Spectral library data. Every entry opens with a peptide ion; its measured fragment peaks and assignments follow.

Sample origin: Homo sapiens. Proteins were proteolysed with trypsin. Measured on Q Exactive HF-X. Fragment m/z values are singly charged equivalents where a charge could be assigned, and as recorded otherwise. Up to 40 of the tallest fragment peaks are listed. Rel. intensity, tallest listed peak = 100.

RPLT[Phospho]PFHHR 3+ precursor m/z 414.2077
209.118 60
210.565 44
210.586 37
225.124 38 y3++
229.082 100
254.162 37 b2
260.175 48
264.001 54
264.972 20
308.571 24
308.679 26
312.179 37 y2
335.959 25
337.321 21
347.187 31 y5++
353.971 26
384.043 24
425.262 33
432.850 34
449.241 66 y3
450.288 51 b4-H3PO4
596.312 30 y4
1142.641 81
Conf.: 99%